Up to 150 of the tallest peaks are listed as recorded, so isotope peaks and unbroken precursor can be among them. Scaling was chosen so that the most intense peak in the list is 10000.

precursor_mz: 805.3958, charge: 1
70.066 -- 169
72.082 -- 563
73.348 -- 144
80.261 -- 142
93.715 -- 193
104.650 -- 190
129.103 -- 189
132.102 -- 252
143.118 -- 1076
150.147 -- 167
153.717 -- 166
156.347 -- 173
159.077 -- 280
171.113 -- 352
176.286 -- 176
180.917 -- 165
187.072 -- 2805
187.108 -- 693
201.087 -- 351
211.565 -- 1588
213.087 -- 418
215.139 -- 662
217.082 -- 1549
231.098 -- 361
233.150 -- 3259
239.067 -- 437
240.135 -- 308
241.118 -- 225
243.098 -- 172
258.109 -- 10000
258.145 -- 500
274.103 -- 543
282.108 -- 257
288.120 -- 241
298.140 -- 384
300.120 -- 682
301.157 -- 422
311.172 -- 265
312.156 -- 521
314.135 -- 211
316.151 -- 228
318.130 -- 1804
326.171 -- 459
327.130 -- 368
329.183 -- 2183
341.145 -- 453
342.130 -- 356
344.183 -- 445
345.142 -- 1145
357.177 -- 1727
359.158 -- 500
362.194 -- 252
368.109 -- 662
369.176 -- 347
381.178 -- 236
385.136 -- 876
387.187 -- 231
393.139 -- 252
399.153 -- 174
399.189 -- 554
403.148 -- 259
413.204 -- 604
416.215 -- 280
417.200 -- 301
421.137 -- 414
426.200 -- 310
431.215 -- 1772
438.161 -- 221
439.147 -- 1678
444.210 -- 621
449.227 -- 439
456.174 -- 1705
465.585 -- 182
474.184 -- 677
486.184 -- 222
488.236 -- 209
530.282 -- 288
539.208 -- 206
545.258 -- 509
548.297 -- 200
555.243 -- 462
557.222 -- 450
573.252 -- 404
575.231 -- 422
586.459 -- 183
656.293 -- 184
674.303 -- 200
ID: GEAVSETL (0.99)
Theoretical neutral mass: 804.3865 Da
Precursor mass error: +2.5 ppm
Share of listed intensity explained: 64%
Backbone bonds with an ion: 6 of 7
Protein: SURP and G-patch domain-containing protein 2 (SUGP2, Q8IX01)
Location: 28-35
Neutral mass: 804.389 Da
Order taken from the database: G1-E2
What each peak is:
imm V 72.082
y1 132.102
internal AV-CO 143.118
a2 159.077
internal AV 171.113
b2 187.072
internal VS 187.108
internal EA 201.087
internal ET-H2O 213.087
y2-H2O 215.139
internal SE 217.082
internal ET 231.098
y2 233.150
internal AVS-H2O 240.135
b3 258.109
internal AVS 258.145
internal VSE-H2O 298.140
internal SET-H2O 300.120
internal VSE 316.151
internal SET 318.130
a4 329.183
y3-H2O 344.183
b4 357.177
y3 362.194
internal EAVS 387.187
a5 416.215
internal VSET 417.200
b5-H2O 426.200
y4-H2O 431.215
b5 444.210
y4 449.227
y5-H2O 530.282
a6 545.258
y5 548.297
b6-H2O 555.243
b6 573.252
b7-H2O 656.293
b7 674.303

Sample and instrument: Biological source: Homo sapiens. The sample: strain: HAP1; material: cultured cells; extract: HLA class I immunopeptides (W6/32 immunoprecipitation). No protease was added before measurement. Precursors were fragmented using HCD; instrument: Q Exactive HF.